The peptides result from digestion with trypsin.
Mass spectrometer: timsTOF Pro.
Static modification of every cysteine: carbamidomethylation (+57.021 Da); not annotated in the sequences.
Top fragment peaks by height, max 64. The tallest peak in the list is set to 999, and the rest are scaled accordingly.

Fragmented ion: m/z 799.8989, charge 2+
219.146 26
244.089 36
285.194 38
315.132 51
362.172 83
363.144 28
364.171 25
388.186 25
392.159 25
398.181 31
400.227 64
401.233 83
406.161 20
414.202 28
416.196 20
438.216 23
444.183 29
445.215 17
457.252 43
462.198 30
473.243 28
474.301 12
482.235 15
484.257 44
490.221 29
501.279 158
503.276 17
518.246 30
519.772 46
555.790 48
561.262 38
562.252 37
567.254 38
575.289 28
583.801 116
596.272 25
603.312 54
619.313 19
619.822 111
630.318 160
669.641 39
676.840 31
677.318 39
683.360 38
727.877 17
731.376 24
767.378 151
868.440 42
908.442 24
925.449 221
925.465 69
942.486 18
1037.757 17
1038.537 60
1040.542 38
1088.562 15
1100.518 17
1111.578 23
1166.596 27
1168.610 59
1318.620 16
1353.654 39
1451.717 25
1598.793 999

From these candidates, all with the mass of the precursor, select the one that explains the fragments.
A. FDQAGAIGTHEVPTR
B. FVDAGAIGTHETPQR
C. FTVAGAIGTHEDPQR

The answer is B. The b and y ions that match come to 2 for A, 17 for B and 2 for C.

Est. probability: 99%
Fragment annotation:
a2: 219.15
DAGA internal: 315.13
b3: 362.17
y3: 400.23
y4-NH3: 484.26
b5: 490.22
y4: 501.28
y9++: 519.77
b6: 561.26
y11-NH3++: 575.29
y11++: 583.80
y12++: 619.31
y5: 630.32
y13++: 676.84
b8: 731.38
y6: 767.38
y7: 868.44
y8: 925.45
y9: 1038.54
y11: 1166.60
y14: 1451.72
p: 1598.79